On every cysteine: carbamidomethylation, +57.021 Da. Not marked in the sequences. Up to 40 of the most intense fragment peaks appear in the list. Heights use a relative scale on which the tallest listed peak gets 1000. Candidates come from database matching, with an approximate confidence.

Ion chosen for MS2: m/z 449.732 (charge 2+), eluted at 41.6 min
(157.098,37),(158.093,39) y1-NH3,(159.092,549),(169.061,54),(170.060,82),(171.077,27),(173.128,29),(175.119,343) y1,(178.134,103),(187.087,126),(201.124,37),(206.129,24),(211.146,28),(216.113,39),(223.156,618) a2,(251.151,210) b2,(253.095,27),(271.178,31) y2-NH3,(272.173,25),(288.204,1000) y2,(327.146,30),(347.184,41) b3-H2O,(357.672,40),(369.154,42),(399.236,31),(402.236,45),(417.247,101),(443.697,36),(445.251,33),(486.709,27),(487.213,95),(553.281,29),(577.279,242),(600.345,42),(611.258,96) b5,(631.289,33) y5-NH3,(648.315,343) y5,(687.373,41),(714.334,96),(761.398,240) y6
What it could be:
  HINMDLR (confidence 0.90)
Modifications: none | Calculated mass: 897.4491 Da | Intensity explained: 59% | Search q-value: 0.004 | From protein: RL9, ribosomal protein 9 (RL9, B8BVQ0) | Neutral mass: 897.449 Da | Order not shown by the fragments: N3-D5

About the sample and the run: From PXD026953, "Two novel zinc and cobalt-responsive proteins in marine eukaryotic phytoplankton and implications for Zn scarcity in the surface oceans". The sample: organism: Thalassiosira pseudonana; strain: CCMP1335; material: whole cells; treatment: cobalt added (no zinc); time: log phase; medium: EDTA-buffered trace metal seawater medium. Cleaved with trypsin. Mass spectrometer: Q Exactive.